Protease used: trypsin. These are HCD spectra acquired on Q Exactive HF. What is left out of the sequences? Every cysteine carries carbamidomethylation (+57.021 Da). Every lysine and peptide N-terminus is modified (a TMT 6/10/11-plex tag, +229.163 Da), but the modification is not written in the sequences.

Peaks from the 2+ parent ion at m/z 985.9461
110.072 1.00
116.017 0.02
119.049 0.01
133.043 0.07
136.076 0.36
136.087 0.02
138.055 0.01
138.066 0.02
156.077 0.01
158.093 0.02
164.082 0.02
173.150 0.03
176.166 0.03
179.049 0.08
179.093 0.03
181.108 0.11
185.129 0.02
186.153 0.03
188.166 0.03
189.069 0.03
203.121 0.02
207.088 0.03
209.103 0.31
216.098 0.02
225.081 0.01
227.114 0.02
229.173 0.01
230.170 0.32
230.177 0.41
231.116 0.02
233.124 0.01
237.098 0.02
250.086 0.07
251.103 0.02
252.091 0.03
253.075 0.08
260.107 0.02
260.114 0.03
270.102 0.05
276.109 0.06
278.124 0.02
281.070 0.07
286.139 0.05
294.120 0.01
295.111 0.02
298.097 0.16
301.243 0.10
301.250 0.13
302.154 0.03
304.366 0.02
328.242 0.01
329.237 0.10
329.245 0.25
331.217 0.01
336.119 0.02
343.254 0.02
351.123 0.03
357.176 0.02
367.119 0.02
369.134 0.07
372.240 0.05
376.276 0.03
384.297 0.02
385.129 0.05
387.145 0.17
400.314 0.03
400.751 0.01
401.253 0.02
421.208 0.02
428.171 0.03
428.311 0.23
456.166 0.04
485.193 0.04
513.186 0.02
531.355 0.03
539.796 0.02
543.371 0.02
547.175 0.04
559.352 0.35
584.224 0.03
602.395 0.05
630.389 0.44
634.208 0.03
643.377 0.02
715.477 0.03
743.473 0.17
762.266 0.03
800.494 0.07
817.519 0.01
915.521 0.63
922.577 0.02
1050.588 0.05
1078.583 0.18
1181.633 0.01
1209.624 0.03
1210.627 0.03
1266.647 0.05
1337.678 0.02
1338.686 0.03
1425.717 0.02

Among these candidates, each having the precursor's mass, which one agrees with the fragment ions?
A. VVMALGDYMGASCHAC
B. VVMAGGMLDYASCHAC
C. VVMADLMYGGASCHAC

Answer: A
Matched b and y ions per candidate: 17 for A, 11 for B and 13 for C.

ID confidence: high, 99%
Labelled peaks: {"imm H": 110.07, "imm C(cam)": 133.04, "imm Y": 136.08, "y1": 179.05, "int. HA-CO": 181.11, "int. AL": 185.13, "int. MG": 189.07, "int. VM-CO": 203.12, "int. HA": 209.10, "int. GAS": 216.10, "whole tag": 230.17, "int. VM": 231.12, "y2": 250.09, "int. MGA": 260.11, "int. CH-CO": 270.10, "int. LGD": 286.14, "int. YM": 295.11, "int. CH": 298.10, "a1": 301.24, "int. VMA": 302.15, "b1": 329.24, "int. GDY": 336.12, "int. ALGD": 357.18, "int. SCH-H2O": 367.12, "y3-H2O": 369.13, "int. SCH": 385.13, "y3": 387.15, "a2": 400.31, "b2": 428.31, "int. ASCH": 456.17, "a3": 531.36, "y4": 547.18, "b3": 559.35, "a4": 602.40, "b4": 630.39, "y5": 634.21, "a5": 715.48, "b5": 743.47, "y7": 762.27, "b6": 800.49, "b7": 915.52, "a8": 1050.59, "b8": 1078.58, "a9": 1181.63, "b9": 1209.62, "b9 isotope": 1210.63, "b10": 1266.65, "b11": 1337.68, "b11 isotope": 1338.69}